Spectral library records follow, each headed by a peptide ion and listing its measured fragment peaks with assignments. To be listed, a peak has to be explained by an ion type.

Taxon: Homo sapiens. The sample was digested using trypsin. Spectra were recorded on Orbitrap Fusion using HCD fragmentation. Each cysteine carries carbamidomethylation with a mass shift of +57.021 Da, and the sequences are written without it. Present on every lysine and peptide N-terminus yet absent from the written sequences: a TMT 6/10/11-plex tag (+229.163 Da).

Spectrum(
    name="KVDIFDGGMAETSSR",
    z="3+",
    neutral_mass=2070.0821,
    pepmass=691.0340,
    peak_list=[(120.080,44,"F immonium"),(158.092,15,"y1-17"),(175.118,37,"y1"),(230.169,89,"cleaved tag"),(401.264,100,"b3(2+)"),(450.230,8,"y4"),(588.854,26,"b6(2+)"),(617.362,7,"b7(2+)"),(645.873,24,"b8(2+)"),(711.398,10,"b9(2+)"),(746.915,8,"b10(2+)"),(747.412,8,"b10(2+) iso1"),(801.527,7,"b3"),(895.388,34,"y9"),(1010.417,13,"y10"),(1157.485,11,"y11"),(1270.564,12,"y12")]
)
Match confidence: 0.99

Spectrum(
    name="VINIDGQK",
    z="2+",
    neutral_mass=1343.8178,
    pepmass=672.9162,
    peak_list=[(230.169,100,"cleaved tag"),(301.243,24,"a1"),(329.237,48,"b1"),(376.274,22,"y1"),(414.328,5,"a2"),(442.321,14,"b2"),(556.361,20,"b3"),(561.354,44,"y3"),(663.904,5,"prec-18(2+)"),(669.452,6,"b4"),(676.380,18,"y4"),(784.476,21,"b5"),(789.462,7,"y5"),(903.506,14,"y6"),(969.549,4,"b7"),(1016.592,15,"y7")]
)
Match confidence: 0.99

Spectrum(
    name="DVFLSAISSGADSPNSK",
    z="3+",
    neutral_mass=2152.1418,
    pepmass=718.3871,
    peak_list=[(120.080,71,"F immonium"),(183.112,15,"LS-18 internal"),(185.092,14,"SP internal"),(187.070,9,"AD internal"),(201.123,19,"LS internal"),(203.066,12,"DS internal"),(212.103,11,"PN internal"),(230.170,100,"cleaved tag"),(244.092,9,"GAD internal"),(329.191,9,"y4-17(2+)"),(331.125,9,"SGAD internal"),(337.703,20,"y4(2+)"),(345.197,14,"b1"),(376.275,55,"y1"),(444.263,27,"b2"),(463.306,36,"y2"),(577.350,37,"y3"),(591.333,65,"b3"),(657.371,8,"y4-17"),(674.402,95,"y4"),(704.418,42,"b4"),(761.434,35,"y5"),(773.436,57,"b5-18"),(791.448,59,"b5"),(844.472,32,"b6-18"),(862.486,79,"b6"),(876.454,31,"y6"),(975.579,17,"b7"),(1004.517,11,"y8"),(1062.597,8,"b8")]
)
Match confidence: 0.99

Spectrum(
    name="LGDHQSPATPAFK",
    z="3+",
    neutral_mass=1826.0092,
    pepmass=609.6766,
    peak_list=[(230.170,99,"cleaved tag"),(270.145,9,"PAT internal"),(326.684,14,"b4(2+)"),(346.218,11,"y4(2+)"),(376.274,49,"y1"),(390.714,41,"b5(2+)"),(425.224,21,"b6-18(2+)"),(425.720,18,"b6-17(2+)"),(434.227,32,"b6(2+)"),(482.755,11,"b7(2+)"),(515.302,72,"b3"),(523.341,43,"y2"),(594.378,38,"y3"),(624.364,10,"a4"),(652.359,49,"b4"),(691.434,100,"y4"),(780.420,15,"b5"),(792.481,12,"y5"),(960.563,8,"y7")]
)
Match confidence: 0.99

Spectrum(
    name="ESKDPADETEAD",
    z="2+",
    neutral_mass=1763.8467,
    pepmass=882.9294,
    peak_list=[(134.045,12,"y1"),(203.102,4,"ET-28 internal"),(205.082,8,"y2"),(230.170,36,"cleaved tag"),(231.097,10,"ET internal"),(284.124,7,"DPA internal"),(331.216,9,"a1"),(359.212,17,"b1"),(413.167,5,"PADE internal"),(446.241,5,"b2"),(543.813,12,"b6(2+)"),(560.324,6,"SKD internal"),(601.325,100,"b7(2+)"),(665.846,35,"b8(2+)"),(707.367,11,"b9-18(2+)"),(716.370,23,"b9(2+)"),(771.887,7,"b10-18(2+)"),(780.892,37,"b10(2+)"),(816.410,7,"b11(2+)"),(847.332,5,"y8"),(873.930,6,"prec-18(2+)"),(918.528,34,"b4"),(1086.620,3,"b6"),(1201.645,9,"b7"),(1330.683,5,"b8")]
)
Match confidence: 0.99